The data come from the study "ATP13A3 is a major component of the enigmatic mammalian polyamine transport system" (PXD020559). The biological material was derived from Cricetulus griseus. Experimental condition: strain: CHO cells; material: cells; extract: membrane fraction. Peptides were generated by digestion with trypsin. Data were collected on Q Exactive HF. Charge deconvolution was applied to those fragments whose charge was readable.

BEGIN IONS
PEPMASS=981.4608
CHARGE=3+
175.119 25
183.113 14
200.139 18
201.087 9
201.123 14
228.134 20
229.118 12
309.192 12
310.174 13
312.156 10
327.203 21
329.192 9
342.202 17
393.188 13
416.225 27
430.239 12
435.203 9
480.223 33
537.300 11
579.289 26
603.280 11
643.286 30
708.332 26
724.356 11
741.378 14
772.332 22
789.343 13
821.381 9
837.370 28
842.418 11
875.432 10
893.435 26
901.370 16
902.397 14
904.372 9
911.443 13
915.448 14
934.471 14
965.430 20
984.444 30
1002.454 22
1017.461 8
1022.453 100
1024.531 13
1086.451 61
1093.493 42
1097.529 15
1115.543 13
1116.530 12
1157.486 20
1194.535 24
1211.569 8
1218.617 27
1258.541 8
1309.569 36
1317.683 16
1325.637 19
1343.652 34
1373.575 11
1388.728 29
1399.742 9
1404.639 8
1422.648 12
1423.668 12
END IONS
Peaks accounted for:
175.12: y1
393.19: y3
480.22: y4
643.29: y5
772.33: y6
901.37: y7
1086.45: y9
1157.49: y10
1258.54: y11
1373.58: y12
1194.54: y21^2+
228.13: b2
327.20: b3
741.38: b7
842.42: b8
1002.45: b9
1115.54: b10
1343.65: b12
329.19: y3-CH4SO
416.23: y4-CH4SO
579.29: y5-CH4SO
708.33: y6-CH4SO
837.37: y7-CH4SO
965.43: y8-CH4SO
1022.45: y9-CH4SO
1093.49: y10-CH4SO
1309.57: y12-CH4SO
1422.65: y13-CH4SO
309.19: b3-H2O
310.17: b3-NH3
537.30: b5-H2O
724.36: b7-NH3
984.44: b9-H2O
1097.53: b10-H2O
1325.64: b12-H2O
200.14: a2
201.12: internal ID-CO
229.12: internal ID
342.20: internal LLD
Proposed peptide: QVVIDGETC[Carbamidomethyl]LLDILDTAGQEEYSAM[Oxidation]R, near certain, 99%
Mods: carbamidomethylation on C9 and oxidation on M25
Calculated mass: 2941.3685 Da
Precursor error: -2.7 ppm
Intensity explained: 73%
Order not shown by the fragments: Q1-V2, I4-D5, G6-E7, L11-D12, G18-Q19, A24-M25